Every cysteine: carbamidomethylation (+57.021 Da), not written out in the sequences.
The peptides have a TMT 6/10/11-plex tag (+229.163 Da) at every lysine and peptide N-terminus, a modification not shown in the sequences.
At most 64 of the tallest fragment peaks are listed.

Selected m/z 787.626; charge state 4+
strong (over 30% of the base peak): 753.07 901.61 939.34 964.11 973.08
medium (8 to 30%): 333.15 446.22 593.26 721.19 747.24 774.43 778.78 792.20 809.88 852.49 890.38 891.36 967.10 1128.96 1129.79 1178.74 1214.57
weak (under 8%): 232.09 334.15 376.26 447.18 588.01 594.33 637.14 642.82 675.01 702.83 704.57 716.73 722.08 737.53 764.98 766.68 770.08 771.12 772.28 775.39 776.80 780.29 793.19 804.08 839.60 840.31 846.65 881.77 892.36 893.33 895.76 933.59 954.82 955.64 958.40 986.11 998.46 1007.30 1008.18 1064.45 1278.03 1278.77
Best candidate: GEAYNLFEHNCNTFSNEVAQFLTGR - 99%
PTMs: only the fixed ones
Chemical formula: C135[13C]4H204N37[15N]O44S
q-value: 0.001
Protein: Desumoylating isopeptidase 1 (Desi1, Q9CQT7)
Residues: 98-122
Neutral mass: 3146.475 Da
Assigned peaks: 232.09 is y2 | 333.15 is y3 | 446.22 is y4 | 593.26 is y5 | 721.19 is y6 | 890.38 is b13^2 | 964.11 is b14^2 | 1064.45 is b16^2 | 1128.96 is b17^2 | 1178.74 is b18^2 | 1278.03 is b20^2 | 747.24 is b5-NH3 | 792.20 is y7 or y14^2 | 447.18 is y4 M+1 | 594.33 is y5 M+1 | 722.08 is y6 M+1

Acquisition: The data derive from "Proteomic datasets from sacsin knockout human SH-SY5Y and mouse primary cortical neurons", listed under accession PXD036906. The analysed material came from Mus musculus. Proteins were cut into peptides with trypsin. The experiment used CID for fragmentation. Fragment m/z values are accurate only to about 0.5.